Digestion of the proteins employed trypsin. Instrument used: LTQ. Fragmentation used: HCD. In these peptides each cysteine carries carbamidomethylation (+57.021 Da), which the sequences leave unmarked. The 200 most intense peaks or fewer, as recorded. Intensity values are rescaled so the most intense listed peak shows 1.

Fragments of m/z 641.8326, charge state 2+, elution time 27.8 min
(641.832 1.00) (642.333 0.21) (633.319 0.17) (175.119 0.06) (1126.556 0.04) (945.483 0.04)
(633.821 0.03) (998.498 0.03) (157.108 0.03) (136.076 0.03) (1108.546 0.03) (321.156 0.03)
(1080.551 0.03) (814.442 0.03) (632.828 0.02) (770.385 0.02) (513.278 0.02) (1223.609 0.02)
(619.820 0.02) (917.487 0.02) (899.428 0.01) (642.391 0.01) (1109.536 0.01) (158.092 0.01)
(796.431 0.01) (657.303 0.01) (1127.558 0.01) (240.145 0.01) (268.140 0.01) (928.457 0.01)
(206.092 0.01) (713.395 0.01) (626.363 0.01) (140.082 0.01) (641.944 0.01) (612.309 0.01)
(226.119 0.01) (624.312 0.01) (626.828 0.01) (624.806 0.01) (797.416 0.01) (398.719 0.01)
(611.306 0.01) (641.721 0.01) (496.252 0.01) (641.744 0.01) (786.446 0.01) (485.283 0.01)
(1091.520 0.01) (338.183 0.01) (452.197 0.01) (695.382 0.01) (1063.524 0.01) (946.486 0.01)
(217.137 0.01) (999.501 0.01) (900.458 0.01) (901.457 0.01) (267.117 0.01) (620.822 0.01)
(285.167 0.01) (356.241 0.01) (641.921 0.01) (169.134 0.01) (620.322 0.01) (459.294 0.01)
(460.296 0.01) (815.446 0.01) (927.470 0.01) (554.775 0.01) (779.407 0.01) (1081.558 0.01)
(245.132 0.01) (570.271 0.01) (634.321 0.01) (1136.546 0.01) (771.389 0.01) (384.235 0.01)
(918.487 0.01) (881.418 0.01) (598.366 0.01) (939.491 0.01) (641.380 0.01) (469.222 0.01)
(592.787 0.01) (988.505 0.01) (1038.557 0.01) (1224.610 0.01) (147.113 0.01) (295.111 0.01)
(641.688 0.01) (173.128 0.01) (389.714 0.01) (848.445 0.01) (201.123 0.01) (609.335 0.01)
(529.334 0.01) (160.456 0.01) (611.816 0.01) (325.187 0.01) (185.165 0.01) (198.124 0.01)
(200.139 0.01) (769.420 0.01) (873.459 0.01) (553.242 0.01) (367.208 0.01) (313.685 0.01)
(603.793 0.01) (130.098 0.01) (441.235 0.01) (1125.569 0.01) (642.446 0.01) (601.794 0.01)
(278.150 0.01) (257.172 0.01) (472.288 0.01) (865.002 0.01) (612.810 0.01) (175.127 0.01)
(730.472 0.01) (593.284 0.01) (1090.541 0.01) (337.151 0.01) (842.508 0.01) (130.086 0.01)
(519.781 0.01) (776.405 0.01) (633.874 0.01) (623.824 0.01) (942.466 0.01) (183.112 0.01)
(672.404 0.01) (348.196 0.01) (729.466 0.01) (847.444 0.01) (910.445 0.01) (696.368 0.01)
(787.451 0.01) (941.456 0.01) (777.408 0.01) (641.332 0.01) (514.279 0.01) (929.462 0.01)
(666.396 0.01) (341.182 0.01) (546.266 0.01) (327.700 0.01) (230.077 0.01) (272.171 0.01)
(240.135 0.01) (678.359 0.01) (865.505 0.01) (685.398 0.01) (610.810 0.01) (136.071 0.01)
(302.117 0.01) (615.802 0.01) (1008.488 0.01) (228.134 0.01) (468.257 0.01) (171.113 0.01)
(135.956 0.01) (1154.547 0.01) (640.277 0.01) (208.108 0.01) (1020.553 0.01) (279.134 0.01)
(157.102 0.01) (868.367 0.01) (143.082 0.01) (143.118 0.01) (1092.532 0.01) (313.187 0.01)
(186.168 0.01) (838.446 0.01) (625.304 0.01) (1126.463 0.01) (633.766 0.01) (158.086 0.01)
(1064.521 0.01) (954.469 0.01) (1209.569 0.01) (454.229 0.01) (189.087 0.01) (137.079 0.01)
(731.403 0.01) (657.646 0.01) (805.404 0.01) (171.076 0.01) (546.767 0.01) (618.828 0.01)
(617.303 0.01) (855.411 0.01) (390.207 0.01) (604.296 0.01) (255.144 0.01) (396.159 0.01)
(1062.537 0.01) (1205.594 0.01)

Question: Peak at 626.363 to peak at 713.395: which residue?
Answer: Between the peaks lies a gap of 87.032, matching serine (S), for which the residue mass is 87.032.

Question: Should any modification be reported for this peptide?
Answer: No modification to report.

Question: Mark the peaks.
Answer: 136.076 Y immonium | 137.079 Y immonium isotope | 157.108 y1-H2O | 158.092 y1-NH3 | 171.076 int ST-H2O | 173.128 int LS-CO | 175.119 y1 | 183.112 int LS-H2O | 189.087 int ST | 200.139 int QV-CO | 201.123 int LS | 228.134 int QV | 257.172 a2 | 267.117 int MY-CO | 268.140 b2-NH3 | 285.167 b2 | 295.111 int MY | 313.685 b5 2+ | 321.156 y2-NH3 | 338.183 y2 | 348.196 b6-H2O 2+ | 356.241 a3 | 367.208 b3-NH3 | 384.235 b3 | 396.159 int TMY | 398.719 b7-H2O 2+ | 452.197 y3-NH3 | 469.222 y3 | 485.283 a4 | 496.252 b4-NH3 | 513.278 b4 | 514.279 b4 isotope | 546.266 b9-NH3 2+ | 546.767 b9-NH3 2+ isotope | 553.242 y4-NH3 | 554.775 b9 2+ | 570.271 y4 | 598.366 a5 | 609.335 b5-NH3 | 626.363 b5 | 632.828 precursor-H2O 2+ | 633.319 precursor-NH3 2+ | 633.821 precursor-NH3 2+ isotope | 634.321 precursor-NH3 2+ 2nd isotope | 641.832 precursor 2+ | 642.333 precursor 2+ isotope | 657.303 y5 | 685.398 a6 | 695.382 b6-H2O | 696.368 b6-NH3 | 713.395 b6 | 770.385 y6 | 771.389 y6 isotope | 786.446 a7 | 787.451 a7 isotope | 796.431 b7-H2O | 797.416 b7-NH3 | 814.442 b7 | 815.446 b7 isotope | 881.418 y7-H2O | 899.428 y7 | 917.487 a8 | 918.487 a8 isotope | 927.470 b8-H2O | 928.457 b8-NH3 | 929.462 b8-NH3 isotope | 945.483 b8 | 946.486 b8 isotope | 998.498 y8 | 999.501 y8 isotope | 1080.551 a9 | 1081.558 a9 isotope | 1090.541 b9-H2O | 1091.520 b9-NH3 | 1092.532 b9-NH3 isotope | 1108.546 b9 | 1109.536 y9-NH3 | 1126.556 y9 | 1127.558 y9 isotope

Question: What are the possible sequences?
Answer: RQVELSTMYR (confidence 99%)

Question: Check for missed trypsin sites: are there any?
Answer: Number missed: 1, directly after R1.

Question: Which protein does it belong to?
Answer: Glutamate receptor ionotropic, NMDA 1 (Grin1, P35438), residues 695 to 704.